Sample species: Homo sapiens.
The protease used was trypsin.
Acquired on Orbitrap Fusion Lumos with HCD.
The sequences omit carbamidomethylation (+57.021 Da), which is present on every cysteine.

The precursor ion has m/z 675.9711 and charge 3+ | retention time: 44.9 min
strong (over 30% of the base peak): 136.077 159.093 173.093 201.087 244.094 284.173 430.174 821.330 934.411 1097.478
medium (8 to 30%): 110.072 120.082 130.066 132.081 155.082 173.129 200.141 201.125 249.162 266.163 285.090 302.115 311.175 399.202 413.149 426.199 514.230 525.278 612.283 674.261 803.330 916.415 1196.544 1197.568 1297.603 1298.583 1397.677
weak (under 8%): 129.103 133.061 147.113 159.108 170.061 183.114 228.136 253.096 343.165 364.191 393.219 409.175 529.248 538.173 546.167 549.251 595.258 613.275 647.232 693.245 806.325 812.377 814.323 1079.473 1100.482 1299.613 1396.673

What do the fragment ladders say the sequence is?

The precursor ion (m/z 675.9711, charge 3+) has a neutral mass of 2024.891 Da.

For the y series, read from the C-terminus and start from water plus a proton (19.018):
y1 147.113: +128.095 = K
y2 284.173: +137.060 = H
y3 399.202: +115.029 = D
y4 514.230: +115.028 = D
y5 674.261: +160.031 = C(+57.02)
y6 821.330: +147.069 = F
y7 934.411: +113.081 = L/I
y8 1097.478: +163.067 = Y
y9 1196.544: +99.066 = V
y10 1297.603: +101.059 = T
y11 1396.673: +99.070 = V
Step from the final y ion to the whole peptide (MH+): 629.23 = an open gap

Putting the steps together: <629.23>VTVYLFCDDHK. This is not a full sequence. Read L as L or I.

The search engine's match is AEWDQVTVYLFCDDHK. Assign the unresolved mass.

629.23 = AEWDQ (calculated 629.245)
Total: 2024.894 Da calculated, 2024.891 Da from the precursor.

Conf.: near certain, 99%
Fragment annotation: 147.113 = y1, 284.173 = y2, 399.202 = y3, 514.230 = y4, 674.261 = y5, 821.330 = y6, 934.411 = y7, 1097.478 = y8, 549.251 = y8++, 1196.544 = y9, 1297.603 = y10, 1396.673 = y11, 201.087 = b2, 129.103 = y1-H2O, 266.163 = y2-H2O, 803.330 = y6-H2O, 916.415 = y7-H2O, 1079.473 = y8-H2O, 173.093 = a2, 173.129 = internal VT-CO, 183.114 = internal VT-H2O, 200.141 = internal QV-CO, 201.125 = internal VT, 228.136 = internal QV, 244.094 = internal DQ, 253.096 = internal DH, 302.115 = internal WD, 343.165 = internal DQV, 364.191 = internal TVY, 430.174 = internal WDQ, 529.248 = internal WDQV, 110.072 = imm. H, 120.082 = imm. F, 136.077 = imm. Y, 159.093 = imm. W, 1397.677 = y11 isotope